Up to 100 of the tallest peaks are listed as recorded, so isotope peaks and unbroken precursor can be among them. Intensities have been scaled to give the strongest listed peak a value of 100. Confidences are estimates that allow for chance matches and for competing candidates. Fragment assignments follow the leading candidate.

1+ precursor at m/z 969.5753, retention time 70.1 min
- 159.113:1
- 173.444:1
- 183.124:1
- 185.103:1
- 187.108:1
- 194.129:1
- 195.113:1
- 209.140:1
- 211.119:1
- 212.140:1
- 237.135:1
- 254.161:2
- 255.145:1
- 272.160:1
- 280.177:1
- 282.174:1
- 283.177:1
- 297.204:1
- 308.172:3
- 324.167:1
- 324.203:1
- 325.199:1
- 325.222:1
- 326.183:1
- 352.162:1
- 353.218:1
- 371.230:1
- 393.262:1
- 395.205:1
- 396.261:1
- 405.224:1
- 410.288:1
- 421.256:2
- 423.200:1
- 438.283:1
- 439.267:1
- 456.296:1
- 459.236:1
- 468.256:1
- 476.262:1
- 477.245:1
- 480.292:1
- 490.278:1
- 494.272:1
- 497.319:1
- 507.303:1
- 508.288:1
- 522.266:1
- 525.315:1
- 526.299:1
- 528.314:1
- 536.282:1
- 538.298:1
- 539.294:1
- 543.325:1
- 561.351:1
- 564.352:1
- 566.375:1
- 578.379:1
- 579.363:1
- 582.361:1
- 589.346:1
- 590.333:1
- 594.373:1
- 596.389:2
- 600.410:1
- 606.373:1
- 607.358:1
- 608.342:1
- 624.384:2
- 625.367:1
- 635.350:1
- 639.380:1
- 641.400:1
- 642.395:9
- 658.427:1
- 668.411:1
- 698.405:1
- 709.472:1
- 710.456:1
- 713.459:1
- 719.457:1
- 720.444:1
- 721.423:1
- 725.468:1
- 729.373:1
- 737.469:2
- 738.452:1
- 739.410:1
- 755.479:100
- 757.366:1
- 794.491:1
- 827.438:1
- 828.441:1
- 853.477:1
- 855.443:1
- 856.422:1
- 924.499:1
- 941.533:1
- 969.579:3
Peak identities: y7 (755.479) | precursor (969.579) | PRAISV internal (624.384) | y7-H2O (737.469) | PR internal (254.161) | y7-NH3 (738.452) | PRAIS internal (525.315) | y6-NH3 (641.400) | PRAI internal (438.283) | PRA internal (325.199) | y6 (658.427) | b5-NH3 (522.266) | b4 (468.256) | y8-NH3 (853.477) | b6-NH3 (635.350) | AISV internal (371.230) | a2 (187.108) | AIS internal (272.160) | b5 (539.294) | b7 (739.410)
Proposed sequence: VDPRAISVL
Assignment confidence: 0.60

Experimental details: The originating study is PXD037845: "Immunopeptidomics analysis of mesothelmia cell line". Material from Homo sapiens was analysed. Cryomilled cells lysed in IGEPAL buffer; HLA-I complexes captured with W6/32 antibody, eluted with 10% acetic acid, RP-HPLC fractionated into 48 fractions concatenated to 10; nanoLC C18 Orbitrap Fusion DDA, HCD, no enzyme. Sample preparation did not include digestion with a protease. MS used: Orbitrap Fusion.